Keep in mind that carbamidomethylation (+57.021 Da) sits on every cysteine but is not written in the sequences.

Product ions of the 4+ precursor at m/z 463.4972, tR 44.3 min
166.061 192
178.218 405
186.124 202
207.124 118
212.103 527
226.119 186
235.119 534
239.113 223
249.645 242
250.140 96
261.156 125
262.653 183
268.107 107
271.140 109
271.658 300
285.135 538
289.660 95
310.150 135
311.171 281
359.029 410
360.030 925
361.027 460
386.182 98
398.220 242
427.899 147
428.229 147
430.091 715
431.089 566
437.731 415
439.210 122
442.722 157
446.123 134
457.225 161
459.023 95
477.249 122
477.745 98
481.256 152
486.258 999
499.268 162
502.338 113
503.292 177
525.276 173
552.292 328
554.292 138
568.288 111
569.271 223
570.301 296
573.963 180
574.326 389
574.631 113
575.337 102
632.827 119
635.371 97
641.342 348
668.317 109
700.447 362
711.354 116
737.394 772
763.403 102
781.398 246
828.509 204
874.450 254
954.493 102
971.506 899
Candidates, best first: {"LFHTAPNVPHYAK(gg)NK": "very strong, 99%"}
Elemental formula: C85H127N25O22 | Monoisotopic mass: 1849.9588 Da | Mass error: +0.5 ppm | Share of listed intensity explained: 43% | Species: Homo sapiens | Observed mass: 1849.960 Da | Residues the ladder does not order: L1-F2, P6-N7, K13-K15
Peaks accounted for: y(7)²⁺ at 486.258; y(7) at 971.506; y(5) at 737.394; y(6)²⁺ at 437.731; y(4) at 574.326; y(10)²⁺ at 641.342; b(5)-H2O at 552.292; b(5) at 570.301; int(PNV) at 311.171; y(6) at 874.450; b(7) at 781.398; b(3) at 398.220; y(3) at 503.292; b(4) at 499.268; b(4)-H2O at 481.256; y(10)³⁺+i at 428.229; y(10)³⁺ at 427.899; int(HTA) at 310.150; b(2) at 261.156; int(YAK(gg)) at 477.249; y(10)-NH3²⁺ at 632.827; int(PHYAK(gg)) at 711.354; y(7)-NH3 at 954.493; b(7)-H2O at 763.403; y(7)-NH3²⁺ at 477.745; int(FHT) at 386.182; b(4)²⁺ at 250.140

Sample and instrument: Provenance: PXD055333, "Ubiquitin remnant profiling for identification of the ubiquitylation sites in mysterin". Origin (species): Homo sapiens. The digestion used trypsin. Instrument and fragmentation method: Orbitrap Fusion Lumos, HCD.